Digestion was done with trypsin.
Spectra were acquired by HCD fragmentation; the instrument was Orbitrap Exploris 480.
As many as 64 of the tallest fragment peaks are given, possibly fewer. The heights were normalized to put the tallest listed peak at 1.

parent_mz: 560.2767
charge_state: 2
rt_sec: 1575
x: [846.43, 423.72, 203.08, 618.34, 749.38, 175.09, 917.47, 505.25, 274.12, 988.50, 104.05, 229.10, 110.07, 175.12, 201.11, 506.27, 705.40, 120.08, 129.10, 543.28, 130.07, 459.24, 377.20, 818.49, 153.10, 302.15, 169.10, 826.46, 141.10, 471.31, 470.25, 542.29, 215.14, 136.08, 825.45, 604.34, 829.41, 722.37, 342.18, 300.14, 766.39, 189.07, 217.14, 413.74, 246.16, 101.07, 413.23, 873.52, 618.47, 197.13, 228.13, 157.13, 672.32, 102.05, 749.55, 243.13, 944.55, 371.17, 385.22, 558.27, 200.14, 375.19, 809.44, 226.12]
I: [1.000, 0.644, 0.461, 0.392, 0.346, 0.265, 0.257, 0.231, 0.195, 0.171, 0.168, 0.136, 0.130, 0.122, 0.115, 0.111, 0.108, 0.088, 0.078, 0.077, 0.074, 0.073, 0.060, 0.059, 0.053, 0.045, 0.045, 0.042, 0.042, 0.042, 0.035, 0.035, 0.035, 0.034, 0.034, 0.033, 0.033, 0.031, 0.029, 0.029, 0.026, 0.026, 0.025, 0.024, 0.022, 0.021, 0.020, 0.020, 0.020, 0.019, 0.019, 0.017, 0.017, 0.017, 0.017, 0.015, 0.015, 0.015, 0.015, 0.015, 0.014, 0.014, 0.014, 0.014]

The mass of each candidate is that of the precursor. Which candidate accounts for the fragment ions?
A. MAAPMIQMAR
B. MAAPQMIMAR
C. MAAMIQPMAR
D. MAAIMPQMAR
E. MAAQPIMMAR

Answer: A
Series b and y, matched ions: 15 for A, 13 for B, 10 for C, 11 for D and 10 for E.

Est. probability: 0.99
Peak assignments: [(101.07, "imm. Q"), (104.05, "imm. M"), (141.10, "internal AP-CO"), (169.10, "internal AP"), (175.09, "a2"), (175.12, "y1"), (201.11, "internal PM-CO"), (203.08, "b2"), (229.10, "internal PM"), (246.16, "y2"), (274.12, "b3"), (300.14, "internal APM"), (342.18, "internal PMI"), (371.17, "b4"), (375.19, "y6^2"), (377.20, "y3"), (423.72, "y7^2"), (459.24, "y8^2"), (470.25, "internal PMIQ"), (505.25, "y4"), (618.34, "y5"), (672.32, "internal PMIQMA"), (749.38, "y6"), (829.41, "y7-NH3"), (846.43, "y7"), (917.47, "y8"), (988.50, "y9")]